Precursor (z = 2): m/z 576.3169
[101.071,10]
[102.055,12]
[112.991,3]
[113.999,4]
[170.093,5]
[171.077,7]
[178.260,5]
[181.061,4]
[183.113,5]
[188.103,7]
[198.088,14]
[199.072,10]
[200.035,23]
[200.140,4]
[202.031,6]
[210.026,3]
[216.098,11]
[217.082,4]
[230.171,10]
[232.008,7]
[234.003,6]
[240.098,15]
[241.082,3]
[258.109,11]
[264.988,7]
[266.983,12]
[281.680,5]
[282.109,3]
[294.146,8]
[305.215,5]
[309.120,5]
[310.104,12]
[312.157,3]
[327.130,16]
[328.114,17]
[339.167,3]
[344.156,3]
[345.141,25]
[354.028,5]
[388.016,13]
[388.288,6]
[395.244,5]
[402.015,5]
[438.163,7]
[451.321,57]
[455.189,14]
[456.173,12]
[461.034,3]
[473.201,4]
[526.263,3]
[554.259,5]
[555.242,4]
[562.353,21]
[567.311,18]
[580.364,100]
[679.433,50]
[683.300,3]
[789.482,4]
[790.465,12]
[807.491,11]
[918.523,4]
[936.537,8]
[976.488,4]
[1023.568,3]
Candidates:
1. QSEQVEK(tmtpro): 99%
Theoretical neutral mass: 1150.6155 Da; Error: +3.3 ppm; Share of listed intensity explained: 71%; From protein: Clathrin light chain B (Cltb, Q6IRU5); Location: 143-149; Species: Mus musculus; Observed mass: 1150.619 Da
Fragment annotation: y(2) = 580.364, y(1) = 451.321, y(3) = 679.433, b(3) = 345.141, y(2)-18 = 562.353, parent-18^2+ = 567.311, b(3)-17 = 328.114, b(3)-18 = 327.130, internal EQ-18 = 240.098, b(4)-18 = 455.189, b(2)-18 = 198.088, E immonium = 102.055, y(4)-17 = 790.465, b(4)-17 = 456.173, y(4) = 807.491, internal EQ = 258.109, b(2) = 216.098, a(1) = 101.071, b(2)-17 = 199.072, y(5) = 936.537, a(2) = 188.103, y(4)-18^2+ = 395.244, intact tag = 305.215, b(5)-18 = 554.259, b(4) = 473.201, b(5)-17 = 555.242, y(4)-18 = 789.482, y(5)-18 = 918.523, internal SE = 217.082, y(6) = 1023.568, b(6)-18 = 683.300

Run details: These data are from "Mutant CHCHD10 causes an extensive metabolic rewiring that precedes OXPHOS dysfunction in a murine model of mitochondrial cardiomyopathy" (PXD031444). The material is from Mus musculus. Sample conditions: material: heart. Proteins were digested with trypsin. Acquired on Orbitrap Fusion Lumos with HCD.